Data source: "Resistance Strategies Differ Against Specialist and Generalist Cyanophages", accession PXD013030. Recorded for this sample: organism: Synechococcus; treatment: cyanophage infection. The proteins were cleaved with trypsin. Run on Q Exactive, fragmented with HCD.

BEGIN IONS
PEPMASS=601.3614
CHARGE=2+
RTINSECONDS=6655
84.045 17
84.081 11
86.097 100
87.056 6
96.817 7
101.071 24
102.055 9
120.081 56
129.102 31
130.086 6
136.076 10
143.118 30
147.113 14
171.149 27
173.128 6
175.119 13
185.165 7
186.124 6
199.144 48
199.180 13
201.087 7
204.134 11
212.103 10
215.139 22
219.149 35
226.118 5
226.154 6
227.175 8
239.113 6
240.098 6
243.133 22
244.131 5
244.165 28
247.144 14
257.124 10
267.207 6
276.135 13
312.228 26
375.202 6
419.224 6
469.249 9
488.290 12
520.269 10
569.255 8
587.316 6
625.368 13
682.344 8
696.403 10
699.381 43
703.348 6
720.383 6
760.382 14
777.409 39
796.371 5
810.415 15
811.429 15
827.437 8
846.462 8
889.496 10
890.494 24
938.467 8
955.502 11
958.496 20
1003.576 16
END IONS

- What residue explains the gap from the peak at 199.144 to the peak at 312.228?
  Between the peaks lies a gap of 113.084, matching leucine or isoleucine (L/I), for which the residue mass is 113.084.

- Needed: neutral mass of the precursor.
  It is 1200.708 Da, since (m/z − 1.00728) × 2 gives that value.

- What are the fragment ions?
  y1 at 147.113, y4 at 419.224, y5 at 520.269, y7 at 720.383, y8 at 777.409, y9 at 890.494, y10 at 1003.576, b2 at 199.144, b3 at 312.228, y1-H2O at 129.102, y1-NH3 at 130.086, y8-NH3 at 760.382, a2 at 171.149, Imm-K-NH3 at 84.081, Imm-L/I at 86.097, Imm-N at 87.056

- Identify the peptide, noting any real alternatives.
  VVILGTVTANSK
Estimated probability: 0.99

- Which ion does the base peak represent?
  The m/z 86.097 peak is Imm-L/I, meaning the immonium ion of leucine or isoleucine.

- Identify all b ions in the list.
  b2 and b3.